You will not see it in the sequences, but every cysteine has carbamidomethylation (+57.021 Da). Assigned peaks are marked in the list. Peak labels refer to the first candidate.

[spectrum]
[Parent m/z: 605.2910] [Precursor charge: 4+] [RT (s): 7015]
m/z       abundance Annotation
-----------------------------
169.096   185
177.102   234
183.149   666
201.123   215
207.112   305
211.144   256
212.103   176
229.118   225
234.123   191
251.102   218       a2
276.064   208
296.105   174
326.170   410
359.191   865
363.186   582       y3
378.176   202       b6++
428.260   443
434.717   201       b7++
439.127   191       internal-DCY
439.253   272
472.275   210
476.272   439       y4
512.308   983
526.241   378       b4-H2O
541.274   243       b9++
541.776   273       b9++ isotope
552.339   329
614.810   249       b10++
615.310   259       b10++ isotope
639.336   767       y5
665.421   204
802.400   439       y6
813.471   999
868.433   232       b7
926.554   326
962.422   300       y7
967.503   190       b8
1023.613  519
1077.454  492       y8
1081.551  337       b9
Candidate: DYKHPNIVNFLDCYYLSEK [99%]
Modifications: only the fixed ones
Molecular formula: C111H160N26O33S
Monoisotopic mass: 2417.1362 Da
Intensity explained: 42%
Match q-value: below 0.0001

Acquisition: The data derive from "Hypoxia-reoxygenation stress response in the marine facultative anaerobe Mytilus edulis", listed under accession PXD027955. Organism(s): Mytilus edulis. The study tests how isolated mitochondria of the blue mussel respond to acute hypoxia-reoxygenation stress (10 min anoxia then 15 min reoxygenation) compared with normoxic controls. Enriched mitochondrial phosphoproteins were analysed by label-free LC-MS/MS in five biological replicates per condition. Sample conditions: material: digestive gland mitochondria; extract: phosphoprotein enrichment; treatment: hypoxia-reoxygenation (10 min anoxia, 15 min reoxygenation). For digestion, trypsin was used. Which instrument? Q Exactive.